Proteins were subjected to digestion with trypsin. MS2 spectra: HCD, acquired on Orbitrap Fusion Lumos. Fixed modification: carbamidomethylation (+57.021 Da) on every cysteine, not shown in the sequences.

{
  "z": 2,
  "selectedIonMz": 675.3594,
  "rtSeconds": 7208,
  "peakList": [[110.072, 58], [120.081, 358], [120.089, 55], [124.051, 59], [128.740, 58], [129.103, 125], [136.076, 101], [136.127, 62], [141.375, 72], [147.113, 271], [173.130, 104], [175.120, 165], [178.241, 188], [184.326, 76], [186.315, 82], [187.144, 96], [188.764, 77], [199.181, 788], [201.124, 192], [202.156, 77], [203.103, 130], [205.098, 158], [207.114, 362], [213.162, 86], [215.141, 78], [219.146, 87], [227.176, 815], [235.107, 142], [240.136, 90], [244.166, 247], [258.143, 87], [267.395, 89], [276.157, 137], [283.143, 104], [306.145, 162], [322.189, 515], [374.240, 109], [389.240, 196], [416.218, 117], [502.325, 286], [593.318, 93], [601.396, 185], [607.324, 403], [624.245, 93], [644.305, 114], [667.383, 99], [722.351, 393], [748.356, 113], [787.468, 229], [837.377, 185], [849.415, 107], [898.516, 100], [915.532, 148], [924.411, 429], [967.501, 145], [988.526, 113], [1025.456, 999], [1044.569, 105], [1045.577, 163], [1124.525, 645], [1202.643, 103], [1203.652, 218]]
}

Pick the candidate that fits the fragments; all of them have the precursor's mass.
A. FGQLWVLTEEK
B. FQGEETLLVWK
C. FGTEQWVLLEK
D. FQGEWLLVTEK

Candidate C. Per candidate, the matched b and y ions number 4 for A, 2 for B, 11 for C and 3 for D.

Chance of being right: 99%
Ions assigned:
147.113  y1
276.157  y2
389.240  y3
502.325  y4
601.396  y5
787.468  y6
915.532  y7
1044.569  y8
1202.643  y10
205.098  b2
306.145  b3
129.103  y1-H2O
258.143  y2-H2O
593.318  y10-NH3 2+
120.081  immonium F